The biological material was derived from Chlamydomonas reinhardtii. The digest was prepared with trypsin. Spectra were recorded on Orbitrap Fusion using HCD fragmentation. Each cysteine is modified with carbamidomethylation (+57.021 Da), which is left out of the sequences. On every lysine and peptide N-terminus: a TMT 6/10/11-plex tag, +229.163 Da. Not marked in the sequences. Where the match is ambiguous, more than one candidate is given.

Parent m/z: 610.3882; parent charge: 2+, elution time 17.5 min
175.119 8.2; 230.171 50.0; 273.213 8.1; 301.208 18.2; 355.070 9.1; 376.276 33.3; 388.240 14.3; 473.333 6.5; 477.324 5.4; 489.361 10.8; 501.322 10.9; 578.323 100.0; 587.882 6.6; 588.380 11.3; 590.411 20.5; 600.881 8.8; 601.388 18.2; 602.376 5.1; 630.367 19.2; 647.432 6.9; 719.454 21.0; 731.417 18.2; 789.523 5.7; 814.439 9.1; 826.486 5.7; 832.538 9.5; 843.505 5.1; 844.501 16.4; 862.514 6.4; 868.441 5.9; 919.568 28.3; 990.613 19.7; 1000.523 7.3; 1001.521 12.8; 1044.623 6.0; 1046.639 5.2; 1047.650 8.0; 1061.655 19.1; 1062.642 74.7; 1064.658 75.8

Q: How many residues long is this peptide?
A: The peptide is 7 residues long.

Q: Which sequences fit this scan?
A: ASIETIK
Probability: 99%

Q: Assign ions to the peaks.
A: y1 +K at 376.28, y2 +I at 489.36, y3 +T at 590.41, y4 +E at 719.45, y5 +I at 832.54, y6 +S at 919.57, b1 +A at 301.21, b2 +S at 388.24, b3 +I at 501.32, b4 +E at 630.37, b5 +T at 731.42, b6 +I at 844.50, b6-18 at 826.49, a1 at 273.21, a3 at 473.33, a4 at 602.38, parent-18^2 at 601.39, cleaved tag at 230.17